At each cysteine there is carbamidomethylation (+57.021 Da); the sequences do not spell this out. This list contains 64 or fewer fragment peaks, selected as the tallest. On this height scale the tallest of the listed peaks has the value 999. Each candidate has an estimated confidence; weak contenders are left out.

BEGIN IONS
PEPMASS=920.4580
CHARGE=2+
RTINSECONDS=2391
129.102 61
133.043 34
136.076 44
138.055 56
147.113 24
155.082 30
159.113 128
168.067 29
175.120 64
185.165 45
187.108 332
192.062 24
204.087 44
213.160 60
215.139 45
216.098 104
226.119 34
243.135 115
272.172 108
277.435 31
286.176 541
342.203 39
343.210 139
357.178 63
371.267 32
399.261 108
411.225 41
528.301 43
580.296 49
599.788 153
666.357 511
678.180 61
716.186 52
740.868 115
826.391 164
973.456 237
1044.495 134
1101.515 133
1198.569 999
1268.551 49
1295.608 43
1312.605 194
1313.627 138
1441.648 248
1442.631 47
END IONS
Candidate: SVVIENPGAFCPPEAPR (0.99)
PTMs: only the fixed ones
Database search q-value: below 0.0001
Fragment assignments:
y1: 175.120
y2: 272.172
y3: 343.210
y6: 666.357
y7: 826.391
y8: 973.456
y9: 1044.495
y10: 1101.515
y11: 1198.569
y11²⁺: 599.788
y12: 1312.605
y13: 1441.648
b2: 187.108
b3: 286.176
b4: 399.261
b5: 528.301
a2: 159.113
a4: 371.267
internal PG: 155.082
internal VI-CO: 185.165
internal VI: 213.160
internal IE-CO: 215.139
internal PGA: 226.119
internal IE: 243.135
internal VIE: 342.203
internal IEN: 357.178
imm. C(cam): 133.043

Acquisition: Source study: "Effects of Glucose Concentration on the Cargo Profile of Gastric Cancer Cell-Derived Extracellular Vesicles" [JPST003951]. This sample is of Mus musculus origin. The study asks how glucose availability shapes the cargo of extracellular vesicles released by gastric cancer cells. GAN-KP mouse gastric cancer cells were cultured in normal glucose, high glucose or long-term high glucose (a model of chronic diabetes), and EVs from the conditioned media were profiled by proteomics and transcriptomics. EVs isolated from conditioned media of GAN-KP cells; proteins analysed by LC-MS/MS on a Q Exactive and searched against SwissProt Mus musculus. Recorded for this sample: strain: GAN-KP gastric cancer cells; material: extracellular vesicles from conditioned medium. Protein digestion was performed with trypsin. The data come from Q Exactive.